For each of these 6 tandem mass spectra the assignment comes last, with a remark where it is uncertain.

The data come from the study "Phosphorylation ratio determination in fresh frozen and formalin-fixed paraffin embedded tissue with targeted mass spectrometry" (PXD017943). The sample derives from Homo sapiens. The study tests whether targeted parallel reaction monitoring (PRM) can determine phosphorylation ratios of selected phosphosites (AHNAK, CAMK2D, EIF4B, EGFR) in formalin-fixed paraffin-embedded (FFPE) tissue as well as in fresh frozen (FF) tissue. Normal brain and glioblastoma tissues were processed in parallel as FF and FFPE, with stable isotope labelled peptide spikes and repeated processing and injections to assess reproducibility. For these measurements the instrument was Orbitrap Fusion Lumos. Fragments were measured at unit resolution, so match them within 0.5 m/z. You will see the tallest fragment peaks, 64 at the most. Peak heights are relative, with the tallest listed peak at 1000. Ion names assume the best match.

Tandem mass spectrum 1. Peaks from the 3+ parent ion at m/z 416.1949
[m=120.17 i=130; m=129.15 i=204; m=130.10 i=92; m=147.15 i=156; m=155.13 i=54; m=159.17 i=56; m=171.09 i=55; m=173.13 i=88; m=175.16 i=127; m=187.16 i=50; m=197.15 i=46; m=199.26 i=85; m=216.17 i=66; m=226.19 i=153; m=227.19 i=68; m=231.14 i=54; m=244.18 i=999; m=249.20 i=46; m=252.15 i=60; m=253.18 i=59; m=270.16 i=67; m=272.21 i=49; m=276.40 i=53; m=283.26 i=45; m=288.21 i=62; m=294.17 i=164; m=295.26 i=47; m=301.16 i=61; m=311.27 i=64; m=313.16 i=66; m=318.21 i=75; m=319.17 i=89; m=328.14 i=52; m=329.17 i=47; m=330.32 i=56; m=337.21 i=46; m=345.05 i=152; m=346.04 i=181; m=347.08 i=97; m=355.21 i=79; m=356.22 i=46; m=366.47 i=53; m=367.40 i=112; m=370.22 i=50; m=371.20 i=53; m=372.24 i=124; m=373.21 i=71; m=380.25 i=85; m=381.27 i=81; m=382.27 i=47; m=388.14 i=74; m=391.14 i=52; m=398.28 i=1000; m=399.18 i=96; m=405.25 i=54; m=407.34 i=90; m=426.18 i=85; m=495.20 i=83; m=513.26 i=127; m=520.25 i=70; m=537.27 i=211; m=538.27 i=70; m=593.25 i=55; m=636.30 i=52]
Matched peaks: 147.15 -> y1+, 294.17 -> y2+, 537.27 -> y4+, 636.30 -> y5+, 319.17 -> y5++, 244.18 -> b2+, 129.15 -> y1-H2O+, 226.19 -> b2-H2O+, 313.16 -> b3-H3PO4+, 426.18 -> b4-H3PO4+, 513.26 -> b5-H3PO4+, 216.17 -> a2+, 120.17 -> Imm-F, 538.27 -> y4+ isotope
Sequences that fit:
#1 KDS[+79.9663]LSVNEFK, 60%
#2 KDSLS[+79.9663]VNEFK, 35%
Too few site-determining ions to place the modification firmly.
Species: Homo sapiens
Observed mass: 1245.563 Da

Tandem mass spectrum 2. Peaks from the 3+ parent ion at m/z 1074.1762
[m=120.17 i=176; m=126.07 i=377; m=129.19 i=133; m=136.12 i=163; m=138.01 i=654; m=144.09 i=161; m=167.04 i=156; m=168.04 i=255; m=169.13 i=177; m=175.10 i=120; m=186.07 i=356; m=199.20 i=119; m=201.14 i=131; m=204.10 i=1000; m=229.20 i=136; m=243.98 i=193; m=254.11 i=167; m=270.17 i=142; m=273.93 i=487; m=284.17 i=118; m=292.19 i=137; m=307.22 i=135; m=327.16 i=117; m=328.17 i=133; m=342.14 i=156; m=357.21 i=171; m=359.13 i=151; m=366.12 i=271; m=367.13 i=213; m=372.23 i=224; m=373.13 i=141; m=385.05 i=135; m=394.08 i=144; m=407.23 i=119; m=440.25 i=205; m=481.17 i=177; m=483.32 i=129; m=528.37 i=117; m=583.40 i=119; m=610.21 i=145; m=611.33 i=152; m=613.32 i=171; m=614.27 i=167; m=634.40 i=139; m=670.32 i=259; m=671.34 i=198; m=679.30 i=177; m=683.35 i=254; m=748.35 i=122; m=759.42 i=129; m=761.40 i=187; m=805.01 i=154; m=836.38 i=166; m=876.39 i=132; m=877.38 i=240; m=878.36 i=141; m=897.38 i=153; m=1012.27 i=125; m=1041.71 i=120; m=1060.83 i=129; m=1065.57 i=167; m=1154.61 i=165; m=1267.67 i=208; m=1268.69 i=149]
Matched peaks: 307.22 -> y2+, 394.08 -> y3+, 481.17 -> y4+, 610.21 -> y5+, 836.38 -> y7+, 1065.57 -> y9+, 270.17 -> b2+, 186.07 -> b3++, 748.35 -> b6+, 877.38 -> b7+, 1154.61 -> b9+, 1267.67 -> b10+, 440.25 -> b4-H3PO4+, 129.19 -> a1+ or y1-H2O+, 1041.71 -> precursor-H3PO4+++, 120.17 -> Imm-F, 136.12 -> Imm-Y, 878.36 -> b7+ isotope, 1268.69 -> b10+ isotope
Sequences that fit:
#1 RLTS[+79.9663]PLEYNLPSSLLDFENDLIESSC[+57.0215]K, 85%
#2 RLT[+79.9663]SPLEYNLPSSLLDFENDLIESSC[+57.0215]K, 15%
Too few site-determining ions to place the modification firmly.
Cleavages seen: 12 of 26
Species: Homo sapiens
Observed mass: 3219.507 Da

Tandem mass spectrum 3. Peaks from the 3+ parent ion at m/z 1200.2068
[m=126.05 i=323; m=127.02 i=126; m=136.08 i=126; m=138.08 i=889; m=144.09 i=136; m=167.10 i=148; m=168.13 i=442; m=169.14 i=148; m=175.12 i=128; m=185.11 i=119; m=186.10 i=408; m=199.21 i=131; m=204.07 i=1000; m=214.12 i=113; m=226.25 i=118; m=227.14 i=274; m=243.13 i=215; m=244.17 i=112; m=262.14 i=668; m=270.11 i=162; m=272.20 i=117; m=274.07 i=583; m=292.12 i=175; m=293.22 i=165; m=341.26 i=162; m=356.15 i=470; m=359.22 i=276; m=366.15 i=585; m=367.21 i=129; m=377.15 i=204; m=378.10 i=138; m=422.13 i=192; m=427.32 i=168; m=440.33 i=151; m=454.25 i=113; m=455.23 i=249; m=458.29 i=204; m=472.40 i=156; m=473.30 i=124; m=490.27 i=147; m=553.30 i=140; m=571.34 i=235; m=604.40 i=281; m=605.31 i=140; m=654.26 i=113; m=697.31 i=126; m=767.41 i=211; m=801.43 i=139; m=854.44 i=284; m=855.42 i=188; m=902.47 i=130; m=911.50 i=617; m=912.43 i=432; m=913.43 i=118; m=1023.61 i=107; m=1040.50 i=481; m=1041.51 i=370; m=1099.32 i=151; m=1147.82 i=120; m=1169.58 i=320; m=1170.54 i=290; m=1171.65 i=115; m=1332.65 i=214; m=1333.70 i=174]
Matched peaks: 175.12 -> y1+, 262.14 -> y2+, 377.15 -> y3+, 490.27 -> y4+, 604.40 -> y5+, 767.41 -> y6+, 854.44 -> y7+, 911.50 -> y8+, 1040.50 -> y9+, 1169.58 -> y10+, 1332.65 -> y11+, 472.40 -> b5+, 571.34 -> b6+, 359.22 -> y3-H2O+, 270.11 -> b3-H2O+, 454.25 -> b5-H2O+, 801.43 -> b8-H2O+, 136.08 -> Imm-Y, 605.31 -> y5+ isotope, 855.42 -> y7+ isotope, 912.43 -> y8+ isotope, 1041.51 -> y9+ isotope, 1170.54 -> y10+ isotope, 1333.70 -> y11+ isotope
Sequences that fit:
#1 ISSLAVTFS[+79.9663]PQTEEPEEVLEYEEGSYNLDSR, 70%
#2 ISSLAVTFSPQT[+79.9663]EEPEEVLEYEEGSYNLDSR, 15%
Too few site-determining ions to place the modification firmly.
Species: Homo sapiens
Observed mass: 3597.599 Da

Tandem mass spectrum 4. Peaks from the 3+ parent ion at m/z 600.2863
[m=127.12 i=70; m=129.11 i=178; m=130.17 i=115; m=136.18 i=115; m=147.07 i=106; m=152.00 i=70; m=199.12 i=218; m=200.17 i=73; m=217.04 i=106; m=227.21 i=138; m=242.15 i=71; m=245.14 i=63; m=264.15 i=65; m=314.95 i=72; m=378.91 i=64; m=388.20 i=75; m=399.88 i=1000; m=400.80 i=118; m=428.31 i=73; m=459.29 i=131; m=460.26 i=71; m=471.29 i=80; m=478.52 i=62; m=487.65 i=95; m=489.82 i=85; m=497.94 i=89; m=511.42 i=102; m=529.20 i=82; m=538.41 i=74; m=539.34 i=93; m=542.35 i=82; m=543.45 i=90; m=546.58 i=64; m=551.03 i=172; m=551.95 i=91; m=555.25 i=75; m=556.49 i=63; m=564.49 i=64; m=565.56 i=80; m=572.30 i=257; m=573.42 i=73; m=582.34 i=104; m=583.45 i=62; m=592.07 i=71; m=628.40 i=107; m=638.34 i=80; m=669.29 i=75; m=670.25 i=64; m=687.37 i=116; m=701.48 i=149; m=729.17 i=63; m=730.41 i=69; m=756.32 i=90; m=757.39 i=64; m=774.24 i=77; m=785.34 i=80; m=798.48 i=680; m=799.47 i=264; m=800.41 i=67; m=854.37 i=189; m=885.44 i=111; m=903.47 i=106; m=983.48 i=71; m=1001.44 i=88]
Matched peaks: 147.07 -> y1+, 459.29 -> y4+, 701.48 -> y6+, 798.48 -> y7+, 399.88 -> y7++, 785.34 -> b7+, 1001.44 -> b9+, 129.11 -> y1-H2O+, 471.29 -> b5-H3PO4+, 638.34 -> b6-H2O+, 687.37 -> b7-H3PO4+, 854.37 -> b8-H2O+, 903.47 -> b9-H3PO4+, 565.56 -> b11-H3PO4++, 572.30 -> y5+ or y10++, 799.47 -> y7+ isotope
Sequences that fit:
#1 KVSS[+79.9663]SSESEPELAQLK, 35%
#2 KVS[+79.9663]SSSESEPELAQLK, 25%
#3 KVSSS[+79.9663]SESEPELAQLK, 20%
#4 KVSSSS[+79.9663]ESEPELAQLK, 15%
Too few site-determining ions to place the modification firmly.
Species: Homo sapiens
Observed mass: 1797.837 Da

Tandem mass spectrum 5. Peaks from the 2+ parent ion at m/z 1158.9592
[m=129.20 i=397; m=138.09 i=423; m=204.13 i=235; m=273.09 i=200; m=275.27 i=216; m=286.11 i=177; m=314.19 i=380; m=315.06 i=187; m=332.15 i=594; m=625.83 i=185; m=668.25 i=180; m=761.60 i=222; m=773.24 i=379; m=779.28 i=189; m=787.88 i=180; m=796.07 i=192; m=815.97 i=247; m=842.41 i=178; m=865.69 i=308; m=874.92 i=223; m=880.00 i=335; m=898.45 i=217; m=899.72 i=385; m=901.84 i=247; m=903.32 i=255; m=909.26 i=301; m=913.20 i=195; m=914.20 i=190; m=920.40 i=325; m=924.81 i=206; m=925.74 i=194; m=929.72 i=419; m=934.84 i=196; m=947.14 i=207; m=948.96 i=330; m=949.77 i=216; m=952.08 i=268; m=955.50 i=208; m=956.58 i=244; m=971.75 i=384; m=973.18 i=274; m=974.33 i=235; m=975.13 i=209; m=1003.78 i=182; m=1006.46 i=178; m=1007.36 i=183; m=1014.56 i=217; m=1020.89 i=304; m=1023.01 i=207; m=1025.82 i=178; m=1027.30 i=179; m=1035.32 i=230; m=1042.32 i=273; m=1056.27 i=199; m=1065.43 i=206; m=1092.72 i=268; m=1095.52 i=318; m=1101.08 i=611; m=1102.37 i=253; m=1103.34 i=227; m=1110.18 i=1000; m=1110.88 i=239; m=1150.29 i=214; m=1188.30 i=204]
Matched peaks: 275.27 -> y2+, 865.69 -> y16++, 929.72 -> y17++, 773.24 -> b7+, 129.20 -> y1-H2O+, 898.45 -> y8-H2O+, 1014.56 -> b10-H3PO4+, 1110.18 -> precursor-H3PO4++, 1150.29 -> precursor-H2O++
Sequences that fit:
#1 ENQSEGKGS[+79.9663]DSDSEGDNPEKK, 30%
#2 ENQSEGKGSDS[+79.9663]DSEGDNPEKK, 25%
#3 ENQSEGKGSDSDS[+79.9663]EGDNPEKK, 25%
#4 ENQS[+79.9663]EGKGSDSDSEGDNPEKK, 10%
Too few site-determining ions to place the modification firmly.
Species: Homo sapiens
Observed mass: 2315.904 Da

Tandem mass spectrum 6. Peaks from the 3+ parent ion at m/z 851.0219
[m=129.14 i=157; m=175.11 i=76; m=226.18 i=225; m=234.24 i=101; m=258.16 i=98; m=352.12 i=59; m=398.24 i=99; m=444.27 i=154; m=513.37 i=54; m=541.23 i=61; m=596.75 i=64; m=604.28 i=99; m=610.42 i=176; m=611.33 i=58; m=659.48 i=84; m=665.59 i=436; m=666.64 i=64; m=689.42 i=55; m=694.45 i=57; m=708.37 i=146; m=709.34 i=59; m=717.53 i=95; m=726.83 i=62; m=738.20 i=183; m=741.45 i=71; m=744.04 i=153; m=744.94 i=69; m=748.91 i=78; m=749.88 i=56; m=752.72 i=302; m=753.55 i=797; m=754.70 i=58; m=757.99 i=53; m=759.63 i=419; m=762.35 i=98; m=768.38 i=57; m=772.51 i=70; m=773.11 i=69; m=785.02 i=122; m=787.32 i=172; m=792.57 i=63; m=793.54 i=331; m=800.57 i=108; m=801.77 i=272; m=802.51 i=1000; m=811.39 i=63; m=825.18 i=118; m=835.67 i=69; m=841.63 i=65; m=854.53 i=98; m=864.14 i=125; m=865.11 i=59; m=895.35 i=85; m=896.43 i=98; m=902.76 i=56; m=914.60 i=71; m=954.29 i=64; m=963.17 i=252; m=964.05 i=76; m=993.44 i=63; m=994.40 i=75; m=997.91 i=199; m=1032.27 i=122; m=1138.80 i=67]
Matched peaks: 604.28 -> y5+, 854.53 -> y7+, 596.75 -> y11++, 741.45 -> y14++, 785.02 -> y15++, 835.67 -> y16++, 864.14 -> y17++, 914.60 -> y18++, 963.17 -> y19++, 1138.80 -> y22++, 759.63 -> y22+++, 825.18 -> b8+, 752.72 -> b16++, 665.59 -> y20-H3PO4+++, 753.55 -> y22-H2O+++, 258.16 -> b3-H2O+, 800.57 -> b18-H3PO4++, 717.53 -> y6+ or b23-H3PO4+++
Sequences that fit:
#1 SSTPSS[+79.9663]PTGTSSSDSGGHHIGWGER, 35%
#2 SST[+79.9663]PSSPTGTSSSDSGGHHIGWGER, 25%
#3 S[+79.9663]STPSSPTGTSSSDSGGHHIGWGER, 20%
#4 SS[+79.9663]TPSSPTGTSSSDSGGHHIGWGER, 10%
Too few site-determining ions to place the modification firmly.
Species: Homo sapiens
Observed mass: 2550.044 Da